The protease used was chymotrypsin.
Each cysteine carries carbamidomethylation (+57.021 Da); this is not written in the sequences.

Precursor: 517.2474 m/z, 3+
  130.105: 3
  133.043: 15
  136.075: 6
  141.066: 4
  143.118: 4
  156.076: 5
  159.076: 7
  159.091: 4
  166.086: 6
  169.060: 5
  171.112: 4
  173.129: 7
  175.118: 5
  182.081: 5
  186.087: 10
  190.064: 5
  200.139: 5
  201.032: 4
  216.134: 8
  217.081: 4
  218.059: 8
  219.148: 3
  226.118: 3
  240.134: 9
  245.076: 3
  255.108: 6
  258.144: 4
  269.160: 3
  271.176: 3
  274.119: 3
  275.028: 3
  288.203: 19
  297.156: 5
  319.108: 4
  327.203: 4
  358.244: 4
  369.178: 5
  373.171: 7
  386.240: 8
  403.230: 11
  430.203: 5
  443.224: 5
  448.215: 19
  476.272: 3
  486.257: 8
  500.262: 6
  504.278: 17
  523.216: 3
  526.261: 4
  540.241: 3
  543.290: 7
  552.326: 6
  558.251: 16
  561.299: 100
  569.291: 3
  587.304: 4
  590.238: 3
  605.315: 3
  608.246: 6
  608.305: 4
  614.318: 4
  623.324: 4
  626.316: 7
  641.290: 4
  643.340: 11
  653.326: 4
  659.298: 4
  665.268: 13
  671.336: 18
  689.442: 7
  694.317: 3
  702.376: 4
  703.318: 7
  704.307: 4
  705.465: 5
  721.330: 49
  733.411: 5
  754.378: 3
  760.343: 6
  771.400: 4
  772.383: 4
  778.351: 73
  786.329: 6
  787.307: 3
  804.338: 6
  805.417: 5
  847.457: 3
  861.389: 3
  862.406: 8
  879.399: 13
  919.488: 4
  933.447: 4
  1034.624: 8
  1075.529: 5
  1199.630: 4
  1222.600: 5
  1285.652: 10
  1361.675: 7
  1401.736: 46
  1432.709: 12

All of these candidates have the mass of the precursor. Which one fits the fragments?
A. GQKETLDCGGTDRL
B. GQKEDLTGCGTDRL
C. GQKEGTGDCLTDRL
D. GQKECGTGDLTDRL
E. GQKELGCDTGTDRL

Result: B, GQKEDLTGCGTDRL.

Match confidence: 99%
Assignments: 561.299 [y5], 778.351 [y7], 721.330 [y6], 288.203 [y2], 671.336 [b6], 504.278 [y4], 558.251 [b5], 133.043 [immonium C(cam)], 879.399 [y8], 403.230 [y3], 643.340 [a6], 186.087 [b2], 240.134 [KE-18 internal], 486.257 [KEDL internal], 218.059 [GC internal], 373.171 [KED internal], 543.290 [y5-18], 703.318 [y6-18], 159.076 [TG internal], 760.343 [y7-18], 443.224 [b4], 297.156 [b3-17], 169.060 [b2-17], 430.203 [GTDR internal], 190.064 [GC-28 internal], 772.383 [b7], 319.108 [TGC internal], 258.144 [KE internal], 141.066 [TG-18 internal], 704.307 [y6-17], 217.081 [TD internal], 653.326 [b6-18], 271.176 [y2-17], 540.241 [b5-18], 754.378 [b7-18], 245.076 [ED internal], 861.389 [y8-18]